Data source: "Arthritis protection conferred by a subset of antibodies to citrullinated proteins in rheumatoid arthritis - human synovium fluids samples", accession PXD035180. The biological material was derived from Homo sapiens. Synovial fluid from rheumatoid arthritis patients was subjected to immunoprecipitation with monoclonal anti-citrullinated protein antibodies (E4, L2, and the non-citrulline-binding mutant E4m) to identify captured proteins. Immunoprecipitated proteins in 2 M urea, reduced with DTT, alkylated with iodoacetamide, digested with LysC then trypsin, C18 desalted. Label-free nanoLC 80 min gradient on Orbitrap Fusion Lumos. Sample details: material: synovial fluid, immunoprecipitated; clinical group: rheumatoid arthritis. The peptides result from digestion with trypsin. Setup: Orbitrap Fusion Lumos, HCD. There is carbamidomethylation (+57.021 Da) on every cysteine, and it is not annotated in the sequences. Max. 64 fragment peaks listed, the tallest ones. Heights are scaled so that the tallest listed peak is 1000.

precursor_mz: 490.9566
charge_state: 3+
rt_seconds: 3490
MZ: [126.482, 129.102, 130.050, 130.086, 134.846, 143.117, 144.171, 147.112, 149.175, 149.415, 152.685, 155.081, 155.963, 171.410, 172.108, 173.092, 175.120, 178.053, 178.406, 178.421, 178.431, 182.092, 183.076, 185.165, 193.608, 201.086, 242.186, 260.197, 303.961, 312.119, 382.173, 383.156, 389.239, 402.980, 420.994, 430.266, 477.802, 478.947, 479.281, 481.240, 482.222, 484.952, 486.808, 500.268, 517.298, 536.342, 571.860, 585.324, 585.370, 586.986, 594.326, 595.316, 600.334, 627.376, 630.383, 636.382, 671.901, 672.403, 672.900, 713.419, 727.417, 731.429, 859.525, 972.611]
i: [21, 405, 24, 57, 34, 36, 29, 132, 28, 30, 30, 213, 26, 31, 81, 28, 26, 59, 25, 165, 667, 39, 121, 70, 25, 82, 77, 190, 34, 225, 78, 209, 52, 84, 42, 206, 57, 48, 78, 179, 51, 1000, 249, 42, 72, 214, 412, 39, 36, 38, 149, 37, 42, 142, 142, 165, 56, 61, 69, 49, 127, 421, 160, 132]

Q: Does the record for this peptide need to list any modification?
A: The answer is no.

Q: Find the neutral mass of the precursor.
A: 1469.848 Da, obtained as 3 × (m/z − 1.00728).

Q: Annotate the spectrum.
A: 147.112 = y1; 260.197 = y2; 389.239 = y3; 517.298 = y4; 630.383 = y5; 731.429 = y6; 859.525 = y7; 430.266 = y7 2+; 972.611 = y8; 486.808 = y8 2+; 536.342 = y9 2+; 571.860 = y10 2+; 636.382 = y11 2+; 671.901 = y12 2+; 129.102 = y1-H2O; 130.086 = y1-NH3; 242.186 = y2-H2O; 500.268 = y4-NH3; 713.419 = y6-H2O; 477.802 = y8-H2O 2+; 627.376 = y11-H2O 2+; 182.092 = b2-H2O; 183.076 = b2-NH3; 312.119 = b3-NH3; 382.173 = b4-H2O; 383.156 = b4-NH3; 481.240 = b5-H2O; 482.222 = b5-NH3; 594.326 = b6-H2O; 172.108 = a2; 484.952 = precursor-H2O 3+; 173.092 = internal-AE-CO; 201.086 = internal-AE; 672.403 = y12 2+ iso1; 672.900 = y12 2+ iso2

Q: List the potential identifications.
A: {"QAEAVLKTLQELK": 0.99}

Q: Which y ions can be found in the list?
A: y1, y2, y3, y4, y5, y6, y7, y8, y9, y10, y11 and y12.

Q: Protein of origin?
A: Apolipoprotein B-100 (APOB, P04114), residues 321 to 333.

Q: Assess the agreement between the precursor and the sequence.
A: +1.8 ppm, based on a calculated m/z of 490.9557.

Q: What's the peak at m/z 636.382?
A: m/z 636.382: y11 2+, the last 11 residues (EAVLKTLQELK), charge 2+.